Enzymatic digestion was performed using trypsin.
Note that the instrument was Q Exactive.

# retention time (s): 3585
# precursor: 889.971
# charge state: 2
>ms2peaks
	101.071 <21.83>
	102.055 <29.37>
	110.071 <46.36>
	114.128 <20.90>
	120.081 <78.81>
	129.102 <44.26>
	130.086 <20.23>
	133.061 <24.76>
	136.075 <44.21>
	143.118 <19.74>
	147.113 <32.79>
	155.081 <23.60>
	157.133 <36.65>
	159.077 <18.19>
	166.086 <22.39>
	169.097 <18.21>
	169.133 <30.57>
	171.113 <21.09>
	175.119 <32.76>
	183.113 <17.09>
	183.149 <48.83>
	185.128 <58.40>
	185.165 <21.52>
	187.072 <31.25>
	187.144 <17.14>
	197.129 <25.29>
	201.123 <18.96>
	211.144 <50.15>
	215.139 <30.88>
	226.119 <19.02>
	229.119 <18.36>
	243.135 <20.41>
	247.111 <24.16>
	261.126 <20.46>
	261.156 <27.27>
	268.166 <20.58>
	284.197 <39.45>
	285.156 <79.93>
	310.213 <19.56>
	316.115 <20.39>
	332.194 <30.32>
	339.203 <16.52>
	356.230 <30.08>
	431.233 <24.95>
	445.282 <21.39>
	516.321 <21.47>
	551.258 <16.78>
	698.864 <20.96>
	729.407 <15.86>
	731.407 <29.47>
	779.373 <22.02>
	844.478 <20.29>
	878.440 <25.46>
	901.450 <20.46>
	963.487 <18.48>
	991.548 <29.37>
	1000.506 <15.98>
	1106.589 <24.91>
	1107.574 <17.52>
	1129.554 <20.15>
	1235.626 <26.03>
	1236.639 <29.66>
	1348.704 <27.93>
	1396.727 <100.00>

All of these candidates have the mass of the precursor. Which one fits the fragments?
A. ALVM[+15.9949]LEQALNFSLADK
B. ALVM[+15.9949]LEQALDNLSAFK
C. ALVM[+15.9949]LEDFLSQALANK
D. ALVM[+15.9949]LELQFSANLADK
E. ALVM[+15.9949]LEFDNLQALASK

C.

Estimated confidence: almost certain
Marked peaks: 147.11 -> y(1), 261.16 -> y(2), 332.19 -> y(3), 445.28 -> y(4), 516.32 -> y(5), 731.41 -> y(7), 844.48 -> y(8), 991.55 -> y(9), 1106.59 -> y(10), 1235.63 -> y(11), 1348.70 -> y(12), 185.13 -> b(2), 284.20 -> b(3), 431.23 -> b(4), 129.10 -> y(1)-18, 130.09 -> y(1)-17, 157.13 -> a(2), 101.07 -> Q immonium, 102.06 -> E immonium, 120.08 -> F immonium, 1236.64 -> y(11) iso1